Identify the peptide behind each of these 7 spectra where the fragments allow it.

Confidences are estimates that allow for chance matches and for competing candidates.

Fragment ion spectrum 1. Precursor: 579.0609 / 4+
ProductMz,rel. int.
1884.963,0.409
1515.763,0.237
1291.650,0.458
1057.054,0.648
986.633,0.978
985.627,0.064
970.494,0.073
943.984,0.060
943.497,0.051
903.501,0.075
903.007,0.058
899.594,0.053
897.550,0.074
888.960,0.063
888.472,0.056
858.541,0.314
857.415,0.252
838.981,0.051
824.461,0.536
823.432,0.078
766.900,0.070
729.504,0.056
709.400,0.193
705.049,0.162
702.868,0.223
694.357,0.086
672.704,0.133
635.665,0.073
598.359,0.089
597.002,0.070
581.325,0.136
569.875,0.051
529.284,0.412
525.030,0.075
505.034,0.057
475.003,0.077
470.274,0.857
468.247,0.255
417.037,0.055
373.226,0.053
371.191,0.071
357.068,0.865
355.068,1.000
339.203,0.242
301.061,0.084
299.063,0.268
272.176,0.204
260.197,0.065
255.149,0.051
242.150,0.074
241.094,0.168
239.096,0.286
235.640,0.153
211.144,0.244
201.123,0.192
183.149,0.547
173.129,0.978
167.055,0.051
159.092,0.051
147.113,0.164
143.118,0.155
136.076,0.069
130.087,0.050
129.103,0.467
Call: SIPIQEIQLGKTT[Phospho]PEKPPTR
Confidence in the match: more likely than not
Next best: SIPIQEIQLGKT[Phospho]TPEKPPTR [less likely]
Peak labels (best match): 173.129 [a2], 201.123 [b2], 235.640 [y4 2+], 339.203 [PIQ internal], 371.191 [IQE internal], 373.226 [y3], 468.247 [PIQE internal], 470.274 [y4], 598.359 [y5], 694.357 [y12-NH3 2+], 702.868 [y12 2+], 705.049 [y18 3+], 709.400 [y6-H2O], 766.900 [y13 2+], 823.432 [y14 2+], 824.461 [y7], 838.981 [y15-H3PO4 2+], 903.007 [y16-H3PO4 2+], 903.501 [y16-H3PO4 2+ 13C], 1057.054 [y18 2+], 1291.650 [y11], 1515.763 [y13-NH3], 1884.963 [y16-H2O]

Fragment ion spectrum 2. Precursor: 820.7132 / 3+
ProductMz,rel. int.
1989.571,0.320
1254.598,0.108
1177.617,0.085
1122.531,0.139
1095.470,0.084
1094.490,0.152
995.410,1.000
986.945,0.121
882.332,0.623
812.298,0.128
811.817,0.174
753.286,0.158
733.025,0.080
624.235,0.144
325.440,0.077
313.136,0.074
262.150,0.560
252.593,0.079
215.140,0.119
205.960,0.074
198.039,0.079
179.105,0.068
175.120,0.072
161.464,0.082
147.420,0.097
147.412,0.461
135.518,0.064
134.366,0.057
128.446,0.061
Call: ELTFGTSKEEMLVIEEC[Carbamidomethyl]SN[Deamidated]SR
Confidence in the match: highly likely
Mods: carbamidomethylation on C17 and deamidation on N19 | Stretches of unproven order: E1-E10, M11-L12, C17-N19
Peak labels: 175.120 [y1], 215.140 [a2], 262.150 [y2], 624.235 [y5], 753.286 [y6], 882.332 [y7], 995.410 [y8], 1094.490 [y9], 1122.531 [b10]

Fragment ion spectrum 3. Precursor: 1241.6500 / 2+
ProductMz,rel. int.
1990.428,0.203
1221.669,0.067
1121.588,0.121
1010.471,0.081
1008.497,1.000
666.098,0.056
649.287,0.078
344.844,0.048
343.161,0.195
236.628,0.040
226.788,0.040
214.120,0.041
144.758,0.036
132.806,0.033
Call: VNEVTIQLYEAVIPETSAYVNK with an M+2 precursor
Confidence in the match: about even
Peak labels: 214.120 [b2], 343.161 [b3], 649.287 [PETSAY internal], 1008.497 [y9], 1121.588 [y10]

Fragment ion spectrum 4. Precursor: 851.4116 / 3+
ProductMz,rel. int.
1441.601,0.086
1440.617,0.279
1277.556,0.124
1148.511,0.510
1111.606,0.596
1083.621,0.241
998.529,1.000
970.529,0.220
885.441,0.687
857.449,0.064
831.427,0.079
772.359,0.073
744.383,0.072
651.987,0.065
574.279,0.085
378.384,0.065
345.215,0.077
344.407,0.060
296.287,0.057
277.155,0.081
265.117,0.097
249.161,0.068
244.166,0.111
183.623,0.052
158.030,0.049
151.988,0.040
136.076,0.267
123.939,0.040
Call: TDRNVEGLLIYEDDSSGLNDTPK with an M+1 precursor
Confidence in the match: almost certain
Mods: none | Stretches of unproven order: T1-G7, D13-S15, G17-L18, N19-D20, P22-K23
Peak labels: 136.076 [imm. Y], 244.166 [y2], 249.161 [IY-CO internal], 277.155 [IY internal], 345.215 [y3], 574.279 [y5], 744.383 [y7], 772.359 [b7], 831.427 [y8], 857.449 [a8], 885.441 [b8], 970.529 [a9], 998.529 [b9], 1083.621 [a10], 1111.606 [b10], 1148.511 [y11], 1277.556 [y12], 1440.617 [y13]

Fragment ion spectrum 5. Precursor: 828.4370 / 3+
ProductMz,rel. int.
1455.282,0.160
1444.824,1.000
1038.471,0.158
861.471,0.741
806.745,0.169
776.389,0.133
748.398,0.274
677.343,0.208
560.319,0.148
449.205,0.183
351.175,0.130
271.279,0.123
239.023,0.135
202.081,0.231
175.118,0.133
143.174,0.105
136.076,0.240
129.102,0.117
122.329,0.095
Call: HESIAPQSSTPPYLILTSSAQVR with an M+1 precursor
Confidence in the match: about even
Peak labels: 136.076 [imm. Y], 175.118 [y1], 560.319 [y5], 748.398 [y7], 861.471 [y8], 1038.471 [b10], 1444.824 [y13]

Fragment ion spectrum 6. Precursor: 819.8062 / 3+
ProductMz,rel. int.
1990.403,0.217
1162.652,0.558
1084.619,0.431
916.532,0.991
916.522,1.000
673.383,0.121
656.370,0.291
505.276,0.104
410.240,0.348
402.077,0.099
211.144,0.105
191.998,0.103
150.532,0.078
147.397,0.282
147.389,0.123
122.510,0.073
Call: KLAASGQPPVAAAPLPAPPPAAAPAPK with an M+1 precursor
Confidence in the match: about even
Peak labels: 211.144 [PL internal], 410.240 [y9 2+], 505.276 [PPPAAA internal], 656.370 [b7], 916.522 [y10], 1084.619 [y12], 1162.652 [b13]

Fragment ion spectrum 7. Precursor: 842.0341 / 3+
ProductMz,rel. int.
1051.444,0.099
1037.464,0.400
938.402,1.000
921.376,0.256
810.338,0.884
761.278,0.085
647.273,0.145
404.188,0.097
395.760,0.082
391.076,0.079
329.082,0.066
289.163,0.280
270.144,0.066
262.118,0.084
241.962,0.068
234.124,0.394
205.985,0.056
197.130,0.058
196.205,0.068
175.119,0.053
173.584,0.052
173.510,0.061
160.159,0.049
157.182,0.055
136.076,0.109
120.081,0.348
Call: NFYN[Deamidated]SIADDFADLVQYNEDNR
Confidence in the match: more likely than not
Next best: N[Deamidated]FYNSIADDFADLVQYNEDNR [less likely]
Peak labels (best match): 120.081 [imm. F], 136.076 [imm. Y], 175.119 [y1], 234.124 [a2], 262.118 [b2], 289.163 [y2], 404.188 [y3], 647.273 [y5], 810.338 [y6], 921.376 [y7-NH3], 938.402 [y7], 1037.464 [y8]

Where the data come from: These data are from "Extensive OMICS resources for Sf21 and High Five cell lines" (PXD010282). Species listed for the study: Spodoptera frugiperda and Trichoplusia ni. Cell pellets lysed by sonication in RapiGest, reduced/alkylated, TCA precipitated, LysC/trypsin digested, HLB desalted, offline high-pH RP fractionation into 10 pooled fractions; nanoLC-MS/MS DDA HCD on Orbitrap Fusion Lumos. Digested with trypsin. Charge deconvolution was applied to those fragments whose charge was readable.